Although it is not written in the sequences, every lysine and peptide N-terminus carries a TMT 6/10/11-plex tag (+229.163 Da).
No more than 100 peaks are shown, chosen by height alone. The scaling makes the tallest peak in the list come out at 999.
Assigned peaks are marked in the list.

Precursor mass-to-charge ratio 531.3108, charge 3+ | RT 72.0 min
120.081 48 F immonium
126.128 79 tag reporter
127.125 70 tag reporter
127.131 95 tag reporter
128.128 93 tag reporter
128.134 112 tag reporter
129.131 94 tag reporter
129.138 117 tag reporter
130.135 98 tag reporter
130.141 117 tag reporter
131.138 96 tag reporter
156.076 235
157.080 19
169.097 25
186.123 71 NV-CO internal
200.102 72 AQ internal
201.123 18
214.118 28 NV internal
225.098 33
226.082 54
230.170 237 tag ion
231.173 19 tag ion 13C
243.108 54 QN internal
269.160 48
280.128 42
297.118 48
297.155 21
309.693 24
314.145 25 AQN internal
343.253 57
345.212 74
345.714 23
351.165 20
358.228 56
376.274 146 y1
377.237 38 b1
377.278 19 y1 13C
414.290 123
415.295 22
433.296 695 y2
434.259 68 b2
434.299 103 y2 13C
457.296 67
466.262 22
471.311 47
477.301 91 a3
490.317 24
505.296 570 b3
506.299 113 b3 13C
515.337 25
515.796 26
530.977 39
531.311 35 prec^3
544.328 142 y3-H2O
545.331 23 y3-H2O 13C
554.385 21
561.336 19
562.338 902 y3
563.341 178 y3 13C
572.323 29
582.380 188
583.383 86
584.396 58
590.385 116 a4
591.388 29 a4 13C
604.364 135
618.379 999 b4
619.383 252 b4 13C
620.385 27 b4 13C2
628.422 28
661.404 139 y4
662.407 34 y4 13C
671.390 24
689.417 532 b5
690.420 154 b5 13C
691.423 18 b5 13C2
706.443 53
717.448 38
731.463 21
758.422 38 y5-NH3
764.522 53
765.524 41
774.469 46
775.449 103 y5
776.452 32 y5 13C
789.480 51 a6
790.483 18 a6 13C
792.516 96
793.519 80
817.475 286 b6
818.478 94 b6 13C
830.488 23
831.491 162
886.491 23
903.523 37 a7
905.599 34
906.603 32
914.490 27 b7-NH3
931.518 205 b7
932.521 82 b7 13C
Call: FGALAQNVEGK (high)
Calculated mass: 1590.9135 Da
Mass error: -1.9 ppm
Share of listed intensity explained: 76%
From protein: Amidophosphoribosyltransferase (Prat2, Q967S0)
Organism: Drosophila melanogaster
Measured neutral mass: 1590.911 Da
Order not fixed by the main ion series: none

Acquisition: Taxon: Drosophila melanogaster. Conditions of this sample: run type: fraction series; strain: w1118; material: thorax (skeletal muscle), male; mixed conditions: age 1 week and 8 weeks; fraction: 4. Enzymatic digestion was performed using trypsin. Acquired on Orbitrap Fusion with HCD.